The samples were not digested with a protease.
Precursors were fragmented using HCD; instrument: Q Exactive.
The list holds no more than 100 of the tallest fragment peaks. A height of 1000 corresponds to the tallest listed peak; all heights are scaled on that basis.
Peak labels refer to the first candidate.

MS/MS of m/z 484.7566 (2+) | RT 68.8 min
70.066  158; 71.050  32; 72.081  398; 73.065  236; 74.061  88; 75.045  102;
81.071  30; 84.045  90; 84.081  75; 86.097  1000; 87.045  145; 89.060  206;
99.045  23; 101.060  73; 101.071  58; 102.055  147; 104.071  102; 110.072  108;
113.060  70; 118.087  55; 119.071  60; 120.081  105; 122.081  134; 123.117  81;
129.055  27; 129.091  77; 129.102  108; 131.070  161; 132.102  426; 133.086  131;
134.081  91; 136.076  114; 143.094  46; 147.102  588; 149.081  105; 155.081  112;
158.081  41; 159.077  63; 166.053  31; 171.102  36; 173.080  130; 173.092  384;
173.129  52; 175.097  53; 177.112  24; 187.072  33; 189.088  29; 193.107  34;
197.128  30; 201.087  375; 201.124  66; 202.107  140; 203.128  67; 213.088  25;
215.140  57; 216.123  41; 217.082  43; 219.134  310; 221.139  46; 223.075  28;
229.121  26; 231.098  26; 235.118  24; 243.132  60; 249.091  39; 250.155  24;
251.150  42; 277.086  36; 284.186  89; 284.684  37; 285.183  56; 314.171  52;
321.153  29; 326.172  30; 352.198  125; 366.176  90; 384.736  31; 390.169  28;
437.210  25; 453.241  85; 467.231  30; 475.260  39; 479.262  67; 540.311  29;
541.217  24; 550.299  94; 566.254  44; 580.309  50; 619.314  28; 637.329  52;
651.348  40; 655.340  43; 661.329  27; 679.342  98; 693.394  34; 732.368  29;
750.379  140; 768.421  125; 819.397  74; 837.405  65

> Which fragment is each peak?
132.10: y1; 219.13: y2; 540.31: y5; 655.34: y6; 768.42: y7; 201.09: b2; 314.17: b3; 566.25: b5; 679.34: b6; 750.38: b7; 837.41: b8; 201.12: y2-18; 637.33: y6-18; 661.33: b6-18; 732.37: b7-18; 819.40: b8-18; 173.09: a2; 651.35: a6; 366.18: int(LDH); 479.26: int(LDHL); 84.05: immonium E-18; 86.10: immonium L/I; 102.06: immonium E; 110.07: immonium H

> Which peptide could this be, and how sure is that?
AELDHLASL [secure, 99%]

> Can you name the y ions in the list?
y1, y2, y5, y6 and y7.

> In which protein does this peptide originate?
Aryl hydrocarbon receptor repressor (AHRR, A9YTQ3), residues 46 to 54.

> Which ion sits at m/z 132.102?
Peak m/z 132.102 -> y1: the last residue (L), charge 1+.

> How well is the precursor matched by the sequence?
Calculation gives m/z 484.7560, hence an error of +1.2 ppm.